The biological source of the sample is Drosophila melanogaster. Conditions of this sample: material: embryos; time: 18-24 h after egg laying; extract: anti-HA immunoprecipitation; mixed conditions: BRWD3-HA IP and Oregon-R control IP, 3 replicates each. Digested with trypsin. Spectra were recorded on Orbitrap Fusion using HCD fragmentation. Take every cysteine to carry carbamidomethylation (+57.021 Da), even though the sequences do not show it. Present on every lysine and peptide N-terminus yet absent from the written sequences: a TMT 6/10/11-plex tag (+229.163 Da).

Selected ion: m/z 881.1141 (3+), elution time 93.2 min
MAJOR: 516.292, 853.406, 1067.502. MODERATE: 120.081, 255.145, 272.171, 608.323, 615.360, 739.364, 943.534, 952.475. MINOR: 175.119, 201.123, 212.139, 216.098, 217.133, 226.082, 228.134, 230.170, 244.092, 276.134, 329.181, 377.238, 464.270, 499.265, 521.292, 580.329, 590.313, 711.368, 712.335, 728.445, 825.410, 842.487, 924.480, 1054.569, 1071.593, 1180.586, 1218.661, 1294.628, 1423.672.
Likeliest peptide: FSGSMNVDLNEFQTNLVPFPR, firm, 99%
Modifications: only the fixed ones
Mass error: -0.2 ppm
Matched intensity: 96%
Cleavages seen: 19 of 20
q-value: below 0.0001
Protein: Tubulin alpha-4 chain (alphaTub67C, P06606)
Location: 255-275
Species: Drosophila melanogaster
Order not fixed by the main ion series: P18-F19
Fragment annotation: y4 (516.292); b8 (1067.502); b6 (853.406); y2-NH3 (255.145); b4 (608.323); b5 (739.364); imm. F (120.081); y2 (272.171); y5 (615.360); y8 (943.534); b7 (952.475); y9 (1071.593); y10 (1218.661); b9 (1180.586); int(TN) (216.098); int(NE) (244.092); y7 (842.487); y1 (175.119); cleaved tag (230.170); b3 (521.292); y6 (728.445); int(LN) (228.134); a5 (711.368); y4-NH3 (499.265); b1 (377.238); b11 (1423.672); b10 (1294.628); int(TNL) (329.181); int(NE-H2O) (226.082); a4 (580.329); b4-H2O (590.313); b2 (464.270); a6 (825.410); int(FQ) (276.134); a7 (924.480); y9-NH3 (1054.569)